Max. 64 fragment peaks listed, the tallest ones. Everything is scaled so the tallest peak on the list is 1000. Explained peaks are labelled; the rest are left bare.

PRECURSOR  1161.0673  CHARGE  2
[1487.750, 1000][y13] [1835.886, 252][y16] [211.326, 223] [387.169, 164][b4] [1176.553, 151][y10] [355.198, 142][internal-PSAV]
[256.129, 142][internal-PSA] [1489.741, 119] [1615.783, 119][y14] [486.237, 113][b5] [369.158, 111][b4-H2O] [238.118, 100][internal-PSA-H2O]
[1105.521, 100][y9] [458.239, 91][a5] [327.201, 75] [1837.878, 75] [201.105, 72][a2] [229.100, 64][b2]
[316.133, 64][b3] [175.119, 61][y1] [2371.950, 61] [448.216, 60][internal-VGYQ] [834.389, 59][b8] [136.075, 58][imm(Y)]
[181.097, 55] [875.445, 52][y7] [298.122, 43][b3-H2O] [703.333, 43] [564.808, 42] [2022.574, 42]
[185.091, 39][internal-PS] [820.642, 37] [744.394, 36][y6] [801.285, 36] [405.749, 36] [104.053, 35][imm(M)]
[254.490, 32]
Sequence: MPSAVGYQPTLATEMGQLQE(me)R
Estimated confidence: 80%
Neutral mass: 2320.120 Da

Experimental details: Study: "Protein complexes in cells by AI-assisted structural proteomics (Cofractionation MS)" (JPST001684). Species sampled: Bacillus subtilis subsp. subtilis str. 168. Sample details: strain: 168. Digestion: trypsin. Recorded on Q Exactive.